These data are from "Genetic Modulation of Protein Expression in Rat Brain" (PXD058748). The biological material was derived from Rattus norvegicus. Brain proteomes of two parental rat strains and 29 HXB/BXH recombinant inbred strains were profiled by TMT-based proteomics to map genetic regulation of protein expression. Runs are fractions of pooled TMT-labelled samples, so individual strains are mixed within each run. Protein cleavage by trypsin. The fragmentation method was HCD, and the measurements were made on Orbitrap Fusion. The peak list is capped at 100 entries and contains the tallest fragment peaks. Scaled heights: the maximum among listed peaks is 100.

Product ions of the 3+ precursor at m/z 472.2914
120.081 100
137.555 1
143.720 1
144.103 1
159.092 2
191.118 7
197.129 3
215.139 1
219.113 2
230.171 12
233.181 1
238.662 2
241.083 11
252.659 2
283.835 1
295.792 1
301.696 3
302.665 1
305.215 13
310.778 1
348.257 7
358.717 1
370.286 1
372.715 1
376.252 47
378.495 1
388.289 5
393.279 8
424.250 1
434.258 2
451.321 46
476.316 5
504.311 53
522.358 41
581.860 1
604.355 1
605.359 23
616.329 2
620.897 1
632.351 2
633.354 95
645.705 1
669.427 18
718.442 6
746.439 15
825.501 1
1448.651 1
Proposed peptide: [TMTpro]-AQEIFAK[TMTpro] (98%)
Modified residues: a TMTpro tag on the N-terminus and a TMTpro tag on K7
Molecular formula: C53[13C]14H109N11[15N]4O17
Calculated monoisotopic mass: 1413.8477 Da
Bonds covered: 6 of 6
Residues whose order the peaks leave open: none
Matched peaks: 120.081: imm. F, 191.118: int(FA-CO), 219.113: int(FA), 305.215: whole tag, 348.257: a1, 376.252: b1, 451.321: y1, 476.316: a2, 504.311: b2, 522.358: y2, 605.359: a3, 616.329: b3-NH3, 633.354: b3, 669.427: y3, 718.442: a4, 746.439: b4